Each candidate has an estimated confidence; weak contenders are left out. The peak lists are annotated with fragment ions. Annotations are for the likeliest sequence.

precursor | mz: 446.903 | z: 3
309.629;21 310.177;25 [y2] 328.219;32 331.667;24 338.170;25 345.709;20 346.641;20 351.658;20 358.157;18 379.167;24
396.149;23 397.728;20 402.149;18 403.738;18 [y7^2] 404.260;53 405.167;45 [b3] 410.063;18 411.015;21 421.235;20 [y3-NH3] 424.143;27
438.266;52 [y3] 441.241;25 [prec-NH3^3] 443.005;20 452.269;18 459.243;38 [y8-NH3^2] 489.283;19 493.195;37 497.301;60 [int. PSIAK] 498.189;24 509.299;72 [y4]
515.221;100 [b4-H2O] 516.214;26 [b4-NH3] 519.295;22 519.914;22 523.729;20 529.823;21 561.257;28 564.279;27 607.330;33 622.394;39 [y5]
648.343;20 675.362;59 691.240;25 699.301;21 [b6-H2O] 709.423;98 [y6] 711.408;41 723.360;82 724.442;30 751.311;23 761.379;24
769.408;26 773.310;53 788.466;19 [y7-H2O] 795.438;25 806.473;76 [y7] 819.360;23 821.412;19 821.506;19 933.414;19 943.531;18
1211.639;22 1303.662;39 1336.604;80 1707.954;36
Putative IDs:
  QEFQPSIAKKY (prob. 99%)
Molecular formula: C62H95N15O18
Calculated monoisotopic mass: 1337.6980 Da
Cleavages seen: 7 of 10
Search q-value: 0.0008
Protein: Serine/threonine-protein phosphatase 2A 56 kDa regulatory subunit epsilon isoform (PPP2R5E, Q16537)
Residues: 165-175
Species: Homo sapiens
Measured neutral mass: 1337.687 Da
Order not shown by the fragments: Q1-F3, K10-Y11

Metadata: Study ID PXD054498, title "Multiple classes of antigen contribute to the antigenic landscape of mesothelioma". Species of origin: Homo sapiens. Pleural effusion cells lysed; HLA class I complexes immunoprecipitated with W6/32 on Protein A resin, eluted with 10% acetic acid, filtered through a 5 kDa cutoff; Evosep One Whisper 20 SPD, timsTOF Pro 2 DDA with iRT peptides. Was there a digestion step? No, the peptides were measured without protease treatment. Source instrument: Bruker Daltonics timsTOF series.